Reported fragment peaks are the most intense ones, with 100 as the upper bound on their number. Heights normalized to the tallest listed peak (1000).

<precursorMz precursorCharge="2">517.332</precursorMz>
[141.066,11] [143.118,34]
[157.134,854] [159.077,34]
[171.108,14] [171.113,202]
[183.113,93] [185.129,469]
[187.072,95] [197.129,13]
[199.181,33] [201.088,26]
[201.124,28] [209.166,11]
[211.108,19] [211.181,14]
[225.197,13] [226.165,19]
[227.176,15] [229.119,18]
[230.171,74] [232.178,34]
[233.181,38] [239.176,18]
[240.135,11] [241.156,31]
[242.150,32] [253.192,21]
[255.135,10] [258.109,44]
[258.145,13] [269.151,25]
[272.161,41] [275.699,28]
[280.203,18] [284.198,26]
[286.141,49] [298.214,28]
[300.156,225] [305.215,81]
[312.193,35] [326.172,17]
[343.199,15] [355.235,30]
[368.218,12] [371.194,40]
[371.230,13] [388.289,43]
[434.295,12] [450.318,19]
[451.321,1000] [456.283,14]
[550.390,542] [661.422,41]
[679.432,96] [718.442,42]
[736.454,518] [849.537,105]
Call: AILGEVK[TMTpro]
Confidence in the match: high
Also possible: -
Modified residues: a TMTpro tag on K7 | Elemental formula: C41[13C]7H85N9[15N]2O13 | Calculated monoisotopic mass: 1032.6504 Da | Explained intensity: 85% | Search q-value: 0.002 | Source protein: Elongation factor 1-gamma (Eef1g, Q9D8N0) | Protein positions: 202-208 | Taxon: Mus musculus | Precursor neutral mass: 1032.649 Da
What each peak is: 451.32 y1, 550.39 y2, 679.43 y3, 736.45 y4, 849.54 y5, 185.13 b2, 298.21 b3, 355.24 b4, 434.30 y1-17, 661.42 y3-18, 718.44 y4-18, 280.20 b3-18, 157.13 a2, 143.12 int(LG-28), 159.08 int(GE-28), 171.11 int(LG), 187.07 int(GE), 199.18 int(IL-28), 201.12 int(EV-28), 211.11 int(EV-18), 227.18 int(IL), 229.12 int(EV), 284.20 int(ILG), 286.14 int(GEV), 300.16 int(LGE), 305.22 tag ion

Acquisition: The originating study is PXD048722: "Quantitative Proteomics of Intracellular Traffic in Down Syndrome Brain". The sample under study is from Mus musculus. The study asks whether chronic fluoxetine treatment in young adulthood changes the synaptic proteome of the cerebral cortex in the Ts65Dn Down syndrome mouse model compared with euploid littermates. Male trisomic and euploid mice received fluoxetine or water from 28 to 88 days of age (4 per group), and synaptic fractions were compared by multiplexed quantitative proteomics. Experimental condition: strain: Ts65Dn x B6C3F1 offspring; material: cerebral cortex synaptic fraction; extract: Triton-insoluble synaptic fraction. Protease: trypsin. MS/MS acquired on Orbitrap Fusion.